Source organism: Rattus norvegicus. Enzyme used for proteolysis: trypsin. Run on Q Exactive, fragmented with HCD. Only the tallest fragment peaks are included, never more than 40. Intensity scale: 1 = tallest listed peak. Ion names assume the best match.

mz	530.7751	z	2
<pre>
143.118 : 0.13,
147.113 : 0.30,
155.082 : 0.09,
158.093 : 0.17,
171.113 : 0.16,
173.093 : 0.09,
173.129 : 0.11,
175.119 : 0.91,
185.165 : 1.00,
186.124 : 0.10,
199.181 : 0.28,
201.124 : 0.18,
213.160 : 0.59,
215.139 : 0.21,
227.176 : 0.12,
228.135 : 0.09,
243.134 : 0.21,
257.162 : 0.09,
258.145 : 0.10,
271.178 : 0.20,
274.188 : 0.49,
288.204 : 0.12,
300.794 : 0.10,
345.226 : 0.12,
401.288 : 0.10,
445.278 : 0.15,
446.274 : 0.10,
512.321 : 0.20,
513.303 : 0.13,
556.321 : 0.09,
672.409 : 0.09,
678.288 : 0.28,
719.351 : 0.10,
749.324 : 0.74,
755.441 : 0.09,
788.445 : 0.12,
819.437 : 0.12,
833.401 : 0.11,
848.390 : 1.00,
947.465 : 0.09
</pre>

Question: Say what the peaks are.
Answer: 175.119 = y1, 274.188 = y2, 678.288 = y5, 749.324 = y6, 848.390 = y7, 947.465 = y8, 213.160 = b2, 158.093 = y1-NH3, 257.162 = y2-NH3, 185.165 = a2, 143.118 = internal VA-CO, 171.113 = internal VA

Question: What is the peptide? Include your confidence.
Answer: LVVAC[Carbamidomethyl]EDVR
Certainty: secure

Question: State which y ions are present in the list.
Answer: y1, y2, y5, y6, y7 and y8.

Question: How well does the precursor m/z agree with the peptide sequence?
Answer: Theoretical m/z 530.7764; mass error -2.5 ppm.